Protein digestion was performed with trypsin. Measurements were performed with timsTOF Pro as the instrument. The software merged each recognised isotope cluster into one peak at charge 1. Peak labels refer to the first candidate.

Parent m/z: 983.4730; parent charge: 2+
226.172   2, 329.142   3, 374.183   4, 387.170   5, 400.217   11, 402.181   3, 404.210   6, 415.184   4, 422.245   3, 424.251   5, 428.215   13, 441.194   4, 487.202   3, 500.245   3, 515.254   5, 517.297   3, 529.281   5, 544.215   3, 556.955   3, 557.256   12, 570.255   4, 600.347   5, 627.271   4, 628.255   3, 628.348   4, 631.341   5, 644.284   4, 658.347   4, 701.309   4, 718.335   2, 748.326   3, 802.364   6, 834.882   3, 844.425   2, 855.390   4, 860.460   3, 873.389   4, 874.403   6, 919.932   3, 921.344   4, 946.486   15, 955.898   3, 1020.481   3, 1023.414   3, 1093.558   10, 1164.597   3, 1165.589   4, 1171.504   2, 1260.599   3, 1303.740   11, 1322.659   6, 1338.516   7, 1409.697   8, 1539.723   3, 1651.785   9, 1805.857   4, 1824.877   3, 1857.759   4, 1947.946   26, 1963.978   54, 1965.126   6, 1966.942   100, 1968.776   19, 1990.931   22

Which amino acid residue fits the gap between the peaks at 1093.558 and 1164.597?
The separation is 71.039, consistent with alanine (A) at residue mass 71.037.

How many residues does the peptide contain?
It has 19 residues.

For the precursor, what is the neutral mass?
1964.931 Da, which is the difference m/z − 1.00728 multiplied by 2.

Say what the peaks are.
329.14 -> b4 | 400.22 -> a5 | 404.21 -> y3 | 415.18 -> internal-EGVE | 428.22 -> b5 | 517.30 -> y4 | 557.26 -> b6 | 631.34 -> y5 | 644.28 -> b7 | 701.31 -> b8 | 802.36 -> b9 | 855.39 -> b10-H2O | 873.39 -> b10 | 946.49 -> y8 | 1020.48 -> b11 | 1093.56 -> y9 | 1164.60 -> y10 | 1322.66 -> y12 | 1409.70 -> y13 | 1805.86 -> y17-H2O

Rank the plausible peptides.
AAEGVESGTAFSDINLQEK
Estimated confidence: 99%
Not ruled out: nothing close

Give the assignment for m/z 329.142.
m/z 329.142 is due to b4, that is, the first 4 residues (AAEG), charge 1+.

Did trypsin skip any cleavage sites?
The peptide contains none.

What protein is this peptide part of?
CXXC motif containing zinc binding protein (CZIB, Q9NWV4), residues 117 to 135.